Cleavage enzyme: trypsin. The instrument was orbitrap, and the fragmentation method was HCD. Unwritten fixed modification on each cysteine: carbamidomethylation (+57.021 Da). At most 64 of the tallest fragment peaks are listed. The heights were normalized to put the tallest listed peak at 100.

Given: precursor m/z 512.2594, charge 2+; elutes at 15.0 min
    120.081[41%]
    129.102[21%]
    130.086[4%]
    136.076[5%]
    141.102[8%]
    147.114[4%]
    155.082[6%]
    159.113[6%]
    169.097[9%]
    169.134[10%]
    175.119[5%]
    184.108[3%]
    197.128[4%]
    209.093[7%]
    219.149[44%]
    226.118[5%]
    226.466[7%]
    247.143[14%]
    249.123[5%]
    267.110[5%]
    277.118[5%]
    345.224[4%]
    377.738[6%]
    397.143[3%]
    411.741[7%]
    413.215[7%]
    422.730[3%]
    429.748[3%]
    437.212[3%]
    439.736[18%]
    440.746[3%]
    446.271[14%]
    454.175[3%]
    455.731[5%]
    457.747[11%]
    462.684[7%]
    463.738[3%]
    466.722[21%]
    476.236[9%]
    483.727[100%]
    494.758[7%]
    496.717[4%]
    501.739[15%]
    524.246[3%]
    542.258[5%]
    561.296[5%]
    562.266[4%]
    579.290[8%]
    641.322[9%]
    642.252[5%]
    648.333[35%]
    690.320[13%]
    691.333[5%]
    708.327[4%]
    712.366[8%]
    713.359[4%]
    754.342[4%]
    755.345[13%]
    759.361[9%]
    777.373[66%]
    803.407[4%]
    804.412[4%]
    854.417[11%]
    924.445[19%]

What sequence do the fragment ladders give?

Taking the precursor at m/z 512.2594 with its charge of 2+, we get a neutral mass of 1022.504 Da.

Series: y; read from: C-terminus; start: water plus a proton (19.018):
y1 175.119: +156.101 = R
y3 345.224: +170.105 = tentatively A + V, or G + L/I, order unknown
y4 446.271: +101.047 = T
y5 561.296: +115.025 = D
y6 648.333: +87.037 = S
y7 777.373: +129.040 = E
y8 924.445: +147.072 = F
Intact peptide (MH+) less the final y ion: 99.07 = V

Sequence with mass gaps: VFESDT(170.105 Da)R.

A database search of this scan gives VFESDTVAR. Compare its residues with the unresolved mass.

Gap 170.105 -> VA (170.106)
The peptide's calculated mass is 1022.503 Da.

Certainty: 0.99
Labelled peaks: 120.081 = imm F | 175.119 = y1 | 219.149 = a2 | 247.143 = b2 | 345.224 = y3 | 446.271 = y4 | 561.296 = y5 | 648.333 = y6 | 759.361 = y7-H2O | 777.373 = y7 | 924.445 = y8